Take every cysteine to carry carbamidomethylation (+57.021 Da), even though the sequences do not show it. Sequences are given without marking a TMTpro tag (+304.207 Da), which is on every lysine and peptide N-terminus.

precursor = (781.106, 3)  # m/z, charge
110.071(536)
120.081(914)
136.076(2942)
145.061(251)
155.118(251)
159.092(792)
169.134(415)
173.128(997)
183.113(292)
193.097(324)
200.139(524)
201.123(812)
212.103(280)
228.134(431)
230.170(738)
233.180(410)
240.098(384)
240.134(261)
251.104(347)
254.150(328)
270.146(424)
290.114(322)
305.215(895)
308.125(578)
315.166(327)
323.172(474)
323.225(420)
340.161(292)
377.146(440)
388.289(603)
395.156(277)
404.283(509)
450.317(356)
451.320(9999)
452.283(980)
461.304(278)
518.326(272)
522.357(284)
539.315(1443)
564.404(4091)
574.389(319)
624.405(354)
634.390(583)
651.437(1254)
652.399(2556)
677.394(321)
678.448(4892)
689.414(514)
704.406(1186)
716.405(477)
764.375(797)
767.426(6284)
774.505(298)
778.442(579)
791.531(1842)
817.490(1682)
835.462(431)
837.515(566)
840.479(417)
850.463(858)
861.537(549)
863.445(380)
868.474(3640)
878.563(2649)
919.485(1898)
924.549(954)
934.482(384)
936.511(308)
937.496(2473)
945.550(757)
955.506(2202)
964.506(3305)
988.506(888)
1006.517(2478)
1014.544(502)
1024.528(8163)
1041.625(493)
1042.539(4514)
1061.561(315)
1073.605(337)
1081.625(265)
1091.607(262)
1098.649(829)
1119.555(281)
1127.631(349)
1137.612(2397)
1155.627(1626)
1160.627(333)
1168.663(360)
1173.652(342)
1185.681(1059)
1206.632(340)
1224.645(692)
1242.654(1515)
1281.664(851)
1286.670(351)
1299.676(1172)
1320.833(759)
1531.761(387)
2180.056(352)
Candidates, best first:
* VSWTGEPVGSISWSIK	near certain
Mods: only the fixed ones; Calculated mass: 2340.2975 Da; Intensity explained: 22%; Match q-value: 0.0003; Protein: Spermatogenesis-defective protein 39 homolog (Vipas39, Q5PQN6); Protein positions: 57-72; Neutral mass: 2340.296 Da
Ions assigned: 451.320 y1, 564.404 y2, 964.506 b6, 651.437 y3, 924.549 y5, 305.215 whole tag, 159.092 immonium W, 778.442 b4, 837.515 y4, 404.283 b1, 835.462 b5, 1286.670 b10-H2O, 1160.627 b8, 254.150 internal-PVG, 677.394 b3, 1061.561 b7, 936.511 a6
Likely interfering peptide: FSIDTSSISGYSLNIK/3 at m/z 780.77, with 539.315 b2, 652.399 b3, 678.448 y3, 767.426 b4, 791.531 y4, 868.474 b5, 878.563 y5, 955.506 b6, 1041.625 y6, 1042.539 b7, 1098.649 y7, 1155.627 b8, 1185.681 y8, 1242.654 b9, 1299.676 b10

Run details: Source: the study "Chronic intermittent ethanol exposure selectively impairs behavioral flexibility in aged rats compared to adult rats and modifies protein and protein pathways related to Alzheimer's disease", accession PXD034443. The sample was obtained from Rattus norvegicus. Recorded for this sample: material: hippocampus; time: young adult (8 weeks old at start); tmt mix: ethanol gavage and water gavage rats; fraction: 15. Proteins were subjected to digestion with trypsin. Instrument of acquisition: Q Exactive HF.